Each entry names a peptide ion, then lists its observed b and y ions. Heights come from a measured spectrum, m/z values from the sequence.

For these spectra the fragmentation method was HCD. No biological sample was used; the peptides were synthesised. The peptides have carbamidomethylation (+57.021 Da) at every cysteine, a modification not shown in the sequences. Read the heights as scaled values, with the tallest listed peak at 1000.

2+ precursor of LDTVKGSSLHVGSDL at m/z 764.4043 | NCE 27
132.102[131] <y1>
229.118[150] <b2>
330.166[439] <b3>
490.251[283] <y5>
519.783[786] <b10^2+>
550.291[255] <y11^2+>
569.317[374] <b11^2+>
597.828[174] <b12^2+>
627.310[216] <y6>
641.344[329] <b13^2+>
650.349[443] <y13^2+>
698.857[1000] <b14^2+>
707.862[458] <y14^2+>
971.479[762] <y10>
1038.558[248] <b10>
1099.574[433] <y11>

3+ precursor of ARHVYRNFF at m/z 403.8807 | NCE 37
166.086[1000] <y1>
183.106[47] <b3^2+>
228.146[203] <b2>
232.640[14] <b4^2+>
313.155[17] <y2>
314.172[16] <b5^2+>
365.204[225] <b3>
392.222[104] <b6^2+>
449.244[190] <b7^2+>
583.299[53] <y4>
627.336[34] <b5>
746.362[105] <y5>
845.430[19] <y6>

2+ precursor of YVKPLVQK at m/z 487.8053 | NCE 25
147.113[198] <y1>
263.139[405] <b2>
275.171[104] <y2>
292.692[8] <y5^2+>
350.723[14] <b6^2+>
356.739[609] <y6^2+>
374.240[47] <y3>
391.234[46] <b3>
406.274[134] <y7^2+>
414.753[40] <b7^2+>
487.324[27] <y4>
584.377[1000] <y5>
601.371[25] <b5>
700.439[119] <b6>
712.472[758] <y6>
811.540[65] <y7>
828.498[86] <b7>

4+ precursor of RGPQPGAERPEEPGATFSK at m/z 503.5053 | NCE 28
147.113[55] <y1>
156.095[24] <b3^2+>
214.130[185] <b2>
220.124[79] <b4^2+>
234.145[74] <y2>
297.161[32] <b6^2+>
311.183[28] <b3>
354.190[276] <y7^2+>
381.213[28] <y3>
439.241[618] <b4>
482.261[65] <y4>
524.927[796] <y15^3+>
531.759[17] <y10^2+>
553.298[48] <y5>
588.299[55] <b11^2+>
593.315[53] <b6>
609.809[24] <y11^2+>
610.320[141] <y6>
652.821[320] <b12^2+>
674.331[95] <y12^2+>
701.347[15] <b13^2+>
707.372[169] <y7>
709.849[224] <y13^2+>
729.858[69] <b14^2+>
738.360[484] <y14^2+>
765.376[17] <b15^2+>
786.886[1000] <y15^2+>
1062.510[18] <y10>

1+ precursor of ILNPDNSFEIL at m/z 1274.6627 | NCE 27
227.175[50] <b2>
341.218[125] <b3>
553.298[94] <b5>
667.341[221] <b6>
754.373[254] <b7>
901.441[234] <b8>
934.452[1000] <y8>
1030.484[739] <b9>
1048.495[210] <y9>
1143.568[461] <b10>
1161.579[169] <y10>

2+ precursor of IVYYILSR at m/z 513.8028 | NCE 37
175.119[141] <y1>
213.160[234] <b2>
262.151[65] <y2>
375.235[133] <y3>
376.223[35] <b3>
488.319[283] <y4>
539.286[10] <b4>
651.382[376] <y5>
814.446[1000] <y6>
913.514[172] <y7>

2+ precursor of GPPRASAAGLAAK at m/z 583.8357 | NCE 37
147.113[761] <y1>
155.081[124] <b2>
218.150[723] <y2>
289.187[377] <y3>
354.693[39] <b8^2+>
383.204[149] <b9^2+>
408.235[70] <b4>
439.746[223] <b10^2+>
459.293[56] <y5>
475.264[81] <b11^2+>
479.272[28] <b5>
555.325[26] <y12^2+>
566.305[29] <b6>
637.342[65] <b7>
688.399[32] <y8>
708.379[174] <b8>
759.436[57] <y9>
765.400[1000] <b9>
878.484[617] <b10>
949.521[577] <b11>
1012.590[86] <y11>
1020.559[303] <b12>

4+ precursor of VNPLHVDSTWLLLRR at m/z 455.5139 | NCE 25
175.119[15] <y1>
214.119[118] <b2>
224.162[1] <y5^3+>
279.198[1] <y4^2+>
281.161[2] <b5^2+>
331.220[2] <y2>
335.740[4] <y5^2+>
420.247[3] <y10^3+>
428.779[19] <y6^2+>
444.304[4] <y3>
465.933[303] <y11^3+>
479.303[6] <y7^2+>
503.628[78] <y12^3+>
522.819[63] <y8^2+>
535.979[1000] <y13^3+>
548.979[10] <b14^3+>
557.388[5] <y4>
561.314[6] <b5>
573.993[240] <y14^3+>
580.333[101] <y9^2+>
629.867[186] <y10^2+>
670.472[2] <y5>
698.396[332] <y11^2+>
754.938[62] <y12^2+>
803.465[2] <y13^2+>

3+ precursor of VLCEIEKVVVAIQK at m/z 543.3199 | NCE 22
147.113[11] <y1>
213.160[182] <b2>
275.171[11] <y2>
279.684[23] <y5^2+>
329.218[22] <y6^2+>
373.190[22] <b3>
378.753[8] <y7^2+>
388.255[31] <y3>
436.731[49] <b7^2+>
442.800[15] <y8^2+>
459.293[71] <y4>
486.265[106] <b8^2+>
502.233[10] <b4>
507.321[6] <y9^2+>
535.799[84] <b9^2+>
558.361[208] <y5>
563.863[24] <y10^2+>
585.334[28] <b10^2+>
615.317[12] <b5>
620.852[16] <b11^2+>
628.385[73] <y11^2+>
657.429[102] <y6>
677.394[5] <b12^2+>
708.400[1000] <y12^2+>
744.360[28] <b6>
756.498[17] <y7>
764.942[266] <y13^2+>
872.455[47] <b7>
971.523[62] <b8>
1070.591[23] <b9>
1240.697[4] <b11>
1353.781[3] <b12>

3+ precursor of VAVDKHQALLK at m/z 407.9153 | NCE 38
147.113[1000] <y1>
171.113[670] <b2>
260.197[541] <y2>
270.181[13] <b3>
355.221[175] <y6^2+>
373.281[115] <y3>
385.208[11] <b4>
419.269[112] <y7^2+>
425.233[10] <b8^2+>
444.318[268] <y4>
476.782[132] <y8^2+>
526.317[57] <y9^2+>
561.835[43] <y10^2+>
572.377[237] <y5>
709.436[443] <y6>
837.531[57] <y7>
952.557[121] <y8>

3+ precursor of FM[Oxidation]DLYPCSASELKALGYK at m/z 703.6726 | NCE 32
147.113[69] <y1>
295.111[153] <b2>
310.176[20] <y2>
367.198[66] <y3>
396.753[16] <y7^2+>
410.138[283] <b3>
461.274[7] <y8^2+>
480.282[35] <y4>
504.790[8] <y9^2+>
523.222[96] <b4>
540.308[7] <y10^2+>
551.319[87] <y5>
583.824[32] <y11^2+>
663.840[93] <y12^2+>
679.414[63] <y6>
686.285[69] <b5>
712.366[1000] <y13^2+>
792.498[60] <y7>
793.898[290] <y14^2+>
850.440[22] <y15^2+>
907.953[82] <y16^2+>
921.540[42] <y8>
981.471[32] <y17^2+>
1008.572[99] <y9>
1079.609[49] <y10>
1166.642[119] <y11>
1326.672[27] <y12>
1423.725[113] <y13>

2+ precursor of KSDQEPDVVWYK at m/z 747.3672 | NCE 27
147.113[457] <y1>
216.134[141] <b2>
310.176[1000] <y2>
331.161[345] <b3>
450.209[43] <b8^2+>
453.740[11] <y7^2+>
459.220[67] <b4>
496.255[846] <y3>
499.743[47] <b9^2+>
588.262[422] <b5>
592.783[137] <b10^2+>
595.324[256] <y4>
674.314[61] <b11^2+>
683.320[16] <y11^2+>
685.315[17] <b6>
694.392[334] <y5>
800.342[314] <b7>
809.419[33] <y6>
899.411[305] <b8>
906.472[851] <y7>
998.479[913] <b9>
1035.515[193] <y8>
1163.573[173] <y9>
1184.558[500] <b10>
1278.600[191] <y10>
1347.622[215] <b11>
1365.632[449] <y11>

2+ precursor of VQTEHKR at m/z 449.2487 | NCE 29
175.119[195] <y1>
228.134[298] <b2>
285.161[11] <y4^2+>
303.214[64] <y2>
329.182[27] <b3>
335.685[93] <y5^2+>
399.714[196] <y6^2+>
440.273[115] <y3>
569.315[151] <y4>
595.283[32] <b5>
670.363[1000] <y5>
723.378[41] <b6>
798.422[121] <y6>